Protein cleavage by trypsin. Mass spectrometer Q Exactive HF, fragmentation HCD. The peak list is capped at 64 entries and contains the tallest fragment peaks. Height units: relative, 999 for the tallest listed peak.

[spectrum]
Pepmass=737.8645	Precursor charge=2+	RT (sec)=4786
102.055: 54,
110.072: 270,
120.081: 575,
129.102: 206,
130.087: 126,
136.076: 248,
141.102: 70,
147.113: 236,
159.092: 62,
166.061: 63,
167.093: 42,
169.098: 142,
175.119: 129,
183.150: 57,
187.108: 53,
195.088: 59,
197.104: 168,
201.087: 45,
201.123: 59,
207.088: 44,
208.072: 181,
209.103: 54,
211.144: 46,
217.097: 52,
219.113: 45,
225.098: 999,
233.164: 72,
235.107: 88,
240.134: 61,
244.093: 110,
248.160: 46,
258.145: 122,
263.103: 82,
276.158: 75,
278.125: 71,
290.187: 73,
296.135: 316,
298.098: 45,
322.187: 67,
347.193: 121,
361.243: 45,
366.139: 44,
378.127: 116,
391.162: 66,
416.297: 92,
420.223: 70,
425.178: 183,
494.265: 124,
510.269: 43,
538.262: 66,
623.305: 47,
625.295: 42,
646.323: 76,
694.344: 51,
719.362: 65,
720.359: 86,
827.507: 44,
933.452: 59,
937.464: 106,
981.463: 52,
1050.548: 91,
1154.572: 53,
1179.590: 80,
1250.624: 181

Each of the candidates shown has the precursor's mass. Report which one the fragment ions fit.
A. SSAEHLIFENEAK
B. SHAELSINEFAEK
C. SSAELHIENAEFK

It's B: SHAELSINEFAEK. For the b and y ions, the match counts are 4 for A, 16 for B and 5 for C.

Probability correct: 99%
Annotated peaks: {"147.113": "y1", "276.158": "y2", "347.193": "y3", "494.265": "y4", "623.305": "y5", "937.464": "y8", "1050.548": "y9", "1179.590": "y10", "1250.624": "y11", "694.344": "y12^2", "225.098": "b2", "296.135": "b3", "425.178": "b4", "538.262": "b5", "625.295": "b6", "981.463": "b9", "129.102": "y1-18", "130.087": "y1-17", "258.145": "y2-18", "207.088": "b2-18", "278.125": "b3-18", "197.104": "a2", "510.269": "a5", "201.087": "internal AE", "201.123": "internal LS", "209.103": "internal HA", "219.113": "internal FA", "244.093": "internal NE", "391.162": "internal NEF", "102.055": "imm. E", "110.072": "imm. H", "120.081": "imm. F"}